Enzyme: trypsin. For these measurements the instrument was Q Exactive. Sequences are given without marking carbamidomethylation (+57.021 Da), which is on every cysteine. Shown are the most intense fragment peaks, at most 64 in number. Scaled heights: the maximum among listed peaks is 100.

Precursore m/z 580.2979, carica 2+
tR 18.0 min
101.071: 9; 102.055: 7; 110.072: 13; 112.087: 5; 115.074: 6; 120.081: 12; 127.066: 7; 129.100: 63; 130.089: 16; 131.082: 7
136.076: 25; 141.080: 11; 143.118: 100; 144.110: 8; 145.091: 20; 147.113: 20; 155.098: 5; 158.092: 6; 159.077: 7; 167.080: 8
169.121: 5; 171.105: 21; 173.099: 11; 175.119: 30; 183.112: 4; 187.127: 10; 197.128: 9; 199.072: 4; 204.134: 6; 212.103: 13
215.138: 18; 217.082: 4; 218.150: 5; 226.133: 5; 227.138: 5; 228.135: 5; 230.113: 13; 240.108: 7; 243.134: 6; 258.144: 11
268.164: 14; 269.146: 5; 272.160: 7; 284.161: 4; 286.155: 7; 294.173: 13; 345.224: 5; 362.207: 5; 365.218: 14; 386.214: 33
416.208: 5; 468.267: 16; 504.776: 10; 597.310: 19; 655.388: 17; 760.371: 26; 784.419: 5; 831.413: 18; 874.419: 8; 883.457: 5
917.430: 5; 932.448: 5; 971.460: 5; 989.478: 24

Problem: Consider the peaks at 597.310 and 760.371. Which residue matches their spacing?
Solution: A residue mass of 163.063, that of tyrosine (Y), matches the observed gap of 163.061.

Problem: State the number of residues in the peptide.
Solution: 11 residues in total.

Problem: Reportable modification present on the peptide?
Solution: No modification to report.

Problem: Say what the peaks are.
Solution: 102.055 = imm(E) | 110.072 = imm(H) | 112.087 = imm(R-NH3) | 136.076 = imm(Y) | 143.118 = a2 | 158.092 = y1-NH3 | 175.119 = y1 | 212.103 = int. GTA-H2O | 228.135 = b3 | 230.113 = int. GTA | 272.160 = int. IGT | 416.208 = y7^2 | 468.267 = y4 | 597.310 = y5 | 760.371 = y6 | 831.413 = y7 | 932.448 = y8 | 971.460 = y9-H2O | 989.478 = y9

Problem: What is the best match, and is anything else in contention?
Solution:
1. GIGTAYEGHVR [99%]

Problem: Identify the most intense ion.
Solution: The identity of the m/z 143.118 peak is a2: the first 2 residues (GI), charge 1+, minus CO.

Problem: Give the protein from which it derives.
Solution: Serine/threonine-protein kinase MRCK alpha (CDC42BPA, Q5VT25), residues 1080 to 1090.

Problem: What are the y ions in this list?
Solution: y1, y4, y5, y6, y7, y8 and y9.